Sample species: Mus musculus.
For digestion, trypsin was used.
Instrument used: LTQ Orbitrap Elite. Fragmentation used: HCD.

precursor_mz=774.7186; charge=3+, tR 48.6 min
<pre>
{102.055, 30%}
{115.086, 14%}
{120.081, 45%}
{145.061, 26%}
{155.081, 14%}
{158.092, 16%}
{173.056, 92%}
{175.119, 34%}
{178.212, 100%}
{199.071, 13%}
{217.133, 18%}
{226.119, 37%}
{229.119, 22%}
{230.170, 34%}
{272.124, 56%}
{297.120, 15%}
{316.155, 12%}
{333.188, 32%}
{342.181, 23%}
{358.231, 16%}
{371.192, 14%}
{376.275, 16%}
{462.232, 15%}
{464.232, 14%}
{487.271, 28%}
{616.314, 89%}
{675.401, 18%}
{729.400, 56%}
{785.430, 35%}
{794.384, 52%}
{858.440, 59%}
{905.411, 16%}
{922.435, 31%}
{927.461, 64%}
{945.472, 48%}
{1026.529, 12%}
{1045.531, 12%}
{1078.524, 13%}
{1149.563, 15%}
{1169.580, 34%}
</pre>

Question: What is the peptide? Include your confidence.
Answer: (tmt)-QEELESVEAGVQGGAFEGTR [secure]

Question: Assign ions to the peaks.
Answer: 102.055 imm E | 120.081 imm F | 158.092 y1-NH3 | 175.119 y1 | 229.119 internal VE | 230.170 intact tag | 333.188 y3 | 358.231 b1 | 462.232 y4 | 487.271 b2 | 616.314 b3 | 729.400 b4 | 794.384 y8 | 858.440 b5 | 905.411 y9-NH3 | 922.435 y9 | 927.461 b6-H2O | 945.472 b6 | 1026.529 b7-H2O | 1078.524 y11 | 1149.563 y12

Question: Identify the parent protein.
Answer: EH domain-containing protein 2 (Ehd2, Q8BH64), residues 399 to 418.

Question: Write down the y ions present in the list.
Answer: y1, y3, y4, y8, y9, y11 and y12.